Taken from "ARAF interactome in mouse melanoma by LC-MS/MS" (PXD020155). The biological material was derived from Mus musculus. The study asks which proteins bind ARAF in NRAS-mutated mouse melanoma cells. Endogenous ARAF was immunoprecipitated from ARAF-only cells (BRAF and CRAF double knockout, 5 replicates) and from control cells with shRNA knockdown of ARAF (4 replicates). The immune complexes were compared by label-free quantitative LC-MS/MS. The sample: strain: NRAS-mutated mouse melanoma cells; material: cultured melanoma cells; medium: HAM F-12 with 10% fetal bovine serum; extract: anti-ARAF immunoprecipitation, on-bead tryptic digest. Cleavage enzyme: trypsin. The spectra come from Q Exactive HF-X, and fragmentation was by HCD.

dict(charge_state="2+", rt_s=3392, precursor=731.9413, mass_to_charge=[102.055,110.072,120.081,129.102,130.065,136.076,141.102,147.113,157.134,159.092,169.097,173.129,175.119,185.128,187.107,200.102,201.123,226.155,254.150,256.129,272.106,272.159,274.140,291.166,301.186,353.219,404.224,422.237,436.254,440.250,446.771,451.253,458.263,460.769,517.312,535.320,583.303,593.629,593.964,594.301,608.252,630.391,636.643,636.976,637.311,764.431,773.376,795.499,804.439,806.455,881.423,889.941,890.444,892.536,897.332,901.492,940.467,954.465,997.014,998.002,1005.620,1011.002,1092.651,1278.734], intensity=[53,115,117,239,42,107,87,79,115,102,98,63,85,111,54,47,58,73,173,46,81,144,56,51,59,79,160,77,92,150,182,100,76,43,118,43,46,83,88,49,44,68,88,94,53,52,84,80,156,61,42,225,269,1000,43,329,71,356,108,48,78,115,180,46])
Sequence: AISVSLPPLRQPGK [confident, 99%]
Bond coverage: 7 of 13
Protein: A-kinase anchoring protein 17A (Akap17a, A0AAA9WW07)
Position in protein: 31-44
Neutral mass: 1461.868 Da
Stretches of unproven order: A1-I2, P7-Q11, P12-G13
Ions assigned: {"129.102": "y(1)-H2O", "147.113": "y(1)", "157.134": "a(2)", "185.128": "b(2)", "187.107": "y(2)-NH3", "254.150": "b(3)-H2O", "256.129": "internal-SVS-H2O", "272.159": "b(3)", "274.140": "internal-SVS", "301.186": "y(3)", "353.219": "b(4)-H2O", "440.250": "b(5)-H2O", "446.771": "y(8)++", "458.263": "b(5)", "892.536": "y(8)", "1005.620": "y(9)", "1092.651": "y(10)"}